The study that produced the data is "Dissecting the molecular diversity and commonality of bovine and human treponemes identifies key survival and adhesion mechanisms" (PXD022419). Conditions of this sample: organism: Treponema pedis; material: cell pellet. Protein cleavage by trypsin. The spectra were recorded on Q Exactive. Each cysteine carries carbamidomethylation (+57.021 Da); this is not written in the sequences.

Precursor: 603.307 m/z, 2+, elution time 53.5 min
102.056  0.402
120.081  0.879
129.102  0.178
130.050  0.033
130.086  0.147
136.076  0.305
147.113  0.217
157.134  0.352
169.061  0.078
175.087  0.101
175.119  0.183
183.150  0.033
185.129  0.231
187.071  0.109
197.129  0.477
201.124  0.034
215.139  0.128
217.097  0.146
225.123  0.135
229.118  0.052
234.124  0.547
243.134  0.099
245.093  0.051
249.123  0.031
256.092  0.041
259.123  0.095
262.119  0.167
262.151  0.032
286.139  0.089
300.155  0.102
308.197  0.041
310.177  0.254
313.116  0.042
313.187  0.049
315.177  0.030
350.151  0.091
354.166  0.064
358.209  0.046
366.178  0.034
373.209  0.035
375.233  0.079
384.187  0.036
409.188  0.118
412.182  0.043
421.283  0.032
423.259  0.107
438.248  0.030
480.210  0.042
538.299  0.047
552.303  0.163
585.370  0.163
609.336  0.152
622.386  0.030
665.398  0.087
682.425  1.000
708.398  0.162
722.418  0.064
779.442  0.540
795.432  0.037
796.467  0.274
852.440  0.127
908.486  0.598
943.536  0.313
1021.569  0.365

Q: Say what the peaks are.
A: 102.056 (immonium E); 129.102 (y1-H2O); 130.086 (y1-NH3); 136.076 (immonium Y); 147.113 (y1); 197.129 (a2); 225.123 (b2); 286.139 (internal GVE); 300.155 (internal LEG); 310.177 (y2); 354.166 (b3); 423.259 (y3); 480.210 (b5-H2O); 552.303 (y4); 708.398 (y6); 795.432 (y7); 852.440 (y8)

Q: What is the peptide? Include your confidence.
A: (-17.03)-QLEGSGVELYK [secure, 99%]
Looks chimeric with: AIIEGLAYSLR (2+, m/z 603.35): 175.119 (y1); 185.129 (b2); 375.233 (y3); 538.299 (y4); 609.336 (y5); 722.418 (y6); 779.442 (y7); 908.486 (y8); 1021.569 (y9)